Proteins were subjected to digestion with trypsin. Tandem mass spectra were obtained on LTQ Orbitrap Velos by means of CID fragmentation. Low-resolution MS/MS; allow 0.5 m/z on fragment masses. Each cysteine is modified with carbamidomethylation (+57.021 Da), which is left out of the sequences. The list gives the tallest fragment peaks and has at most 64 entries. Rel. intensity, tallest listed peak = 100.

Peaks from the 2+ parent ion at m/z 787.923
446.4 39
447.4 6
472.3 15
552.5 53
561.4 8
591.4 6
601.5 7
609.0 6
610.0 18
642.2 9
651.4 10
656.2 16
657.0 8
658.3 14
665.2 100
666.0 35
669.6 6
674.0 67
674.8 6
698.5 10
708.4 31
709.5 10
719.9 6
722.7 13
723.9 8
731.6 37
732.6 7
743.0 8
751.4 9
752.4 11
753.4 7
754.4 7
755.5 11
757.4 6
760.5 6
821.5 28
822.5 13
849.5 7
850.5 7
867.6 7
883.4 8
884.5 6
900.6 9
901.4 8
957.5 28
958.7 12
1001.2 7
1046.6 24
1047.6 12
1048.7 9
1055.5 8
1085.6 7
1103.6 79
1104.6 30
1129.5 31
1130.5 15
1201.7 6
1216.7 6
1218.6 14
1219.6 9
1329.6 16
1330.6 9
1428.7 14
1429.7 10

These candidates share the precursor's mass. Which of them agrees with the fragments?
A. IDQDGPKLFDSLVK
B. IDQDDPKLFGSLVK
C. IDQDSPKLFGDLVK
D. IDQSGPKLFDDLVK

Candidate A. Count the b and y ions that match: 20 for A, 14 for B, 13 for C and 10 for D.

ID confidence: high, 99%
Peak annotations: y4 (446.4) | y5 (561.4) | y6 (708.4) | y7 (821.5) | y9 (1046.6) | y10 (1103.6) | y10++ (552.5) | y11 (1218.6) | y11++ (610.0) | y12++ (674.0) | y13++ (731.6) | b4 (472.3) | b7 (754.4) | b8 (867.6) | b10 (1129.5) | b11 (1216.7) | b11++ (609.0) | b12 (1329.6) | b13 (1428.7) | y10-H2O (1085.6) | y11-NH3 (1201.7) | b8-H2O (849.5) | b8-NH3 (850.5) | b12++ or y12-H2O++ (665.2) | y4 iso1 (447.4) | y6 iso1 (709.5) | y7 iso1 (822.5) | y9 iso1 (1047.6) | y10 iso1 (1104.6) | b10 iso1 (1130.5) | y11 iso1 (1219.6) | b12 iso1 (1330.6) | b13 iso1 (1429.7)